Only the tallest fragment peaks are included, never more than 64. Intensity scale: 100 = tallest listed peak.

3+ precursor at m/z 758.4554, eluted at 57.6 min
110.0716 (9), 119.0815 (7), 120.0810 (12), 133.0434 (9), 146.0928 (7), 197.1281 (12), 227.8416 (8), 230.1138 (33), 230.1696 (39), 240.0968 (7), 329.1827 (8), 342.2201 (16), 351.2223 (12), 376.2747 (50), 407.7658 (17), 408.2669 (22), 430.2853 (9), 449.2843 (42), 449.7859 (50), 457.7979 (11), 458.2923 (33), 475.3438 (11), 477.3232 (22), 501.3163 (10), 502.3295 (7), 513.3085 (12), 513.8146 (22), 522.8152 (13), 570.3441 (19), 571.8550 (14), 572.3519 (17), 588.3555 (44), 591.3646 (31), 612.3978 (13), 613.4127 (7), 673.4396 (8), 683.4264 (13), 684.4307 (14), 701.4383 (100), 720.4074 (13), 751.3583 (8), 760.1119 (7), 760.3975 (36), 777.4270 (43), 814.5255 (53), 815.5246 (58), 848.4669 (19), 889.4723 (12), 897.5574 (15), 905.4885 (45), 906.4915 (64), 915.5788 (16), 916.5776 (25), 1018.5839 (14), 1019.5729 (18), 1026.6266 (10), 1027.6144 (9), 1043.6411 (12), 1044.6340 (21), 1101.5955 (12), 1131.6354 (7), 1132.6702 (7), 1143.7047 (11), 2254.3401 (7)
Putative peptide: (tmt)-SIASLLTQVLLGAGENTK(tmt) (confidence 99%)
Modified residues: a TMT 6/10/11-plex tag on the N-terminus and a TMT 6/10/11-plex tag on K18
Elemental formula: C95[13C]8H179N23[15N]2O31
Precursor error: +1.6 ppm
Explained intensity: 46%
Bonds covered: 12 of 17
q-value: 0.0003
Taxon: Homo sapiens
Observed mass: 2272.344 Da
Specificity: one end was not made by the enzyme
Residues the ladder does not order: S1-I2, A3-S4, Q8-L11
Fragment matches:
230.11,int. TQ
230.17,intact tag
329.18,int. TQV
376.27,y1
430.29,b2
477.32,y2
570.34,b4-H2O
588.36,b4
591.36,y3
673.44,a5
683.43,b5-H2O
701.44,b5
720.41,y4
760.40,y5-NH3
777.43,y5
814.53,b6
848.47,y6
897.56,b7-H2O
905.49,y7
915.58,b7

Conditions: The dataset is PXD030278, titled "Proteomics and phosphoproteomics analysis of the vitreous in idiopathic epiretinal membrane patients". Origin (species): Homo sapiens. Proteolysis was carried out with trypsin. Tandem mass spectra were obtained on Orbitrap Exploris 480 by means of HCD fragmentation.